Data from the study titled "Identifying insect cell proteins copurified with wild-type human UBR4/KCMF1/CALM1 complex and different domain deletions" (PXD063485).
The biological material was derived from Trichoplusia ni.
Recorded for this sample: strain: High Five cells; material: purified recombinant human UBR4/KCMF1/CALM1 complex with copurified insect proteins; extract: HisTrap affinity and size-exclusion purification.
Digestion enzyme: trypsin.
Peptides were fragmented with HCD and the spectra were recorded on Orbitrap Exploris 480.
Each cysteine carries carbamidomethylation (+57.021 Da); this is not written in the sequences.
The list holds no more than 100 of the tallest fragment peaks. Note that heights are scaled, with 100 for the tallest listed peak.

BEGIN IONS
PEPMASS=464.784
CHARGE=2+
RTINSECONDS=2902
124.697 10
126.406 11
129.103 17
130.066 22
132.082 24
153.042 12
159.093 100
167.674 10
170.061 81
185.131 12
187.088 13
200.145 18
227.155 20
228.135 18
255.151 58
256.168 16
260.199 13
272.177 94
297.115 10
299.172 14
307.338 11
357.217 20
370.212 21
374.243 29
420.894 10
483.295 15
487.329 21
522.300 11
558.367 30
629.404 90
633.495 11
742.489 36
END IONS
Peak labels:
y2 260.20
y3 374.24
y4 487.33
y5 558.37
y6 629.40
y7 742.49
y1-H2O 129.10
y3-NH3 357.22
a2 272.18
internal LA 185.13
internal IN 228.14
internal LAA 256.17
internal AIN 299.17
internal AAIN 370.21
imm(W) 159.09
Suggested sequence: WLAAINLK [confident, 99%]
Monoisotopic mass: 927.5542 Da
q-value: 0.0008
Protein's organism: Trichoplusia ni
Neutral mass: 927.553 Da
Order taken from the database: L7-K8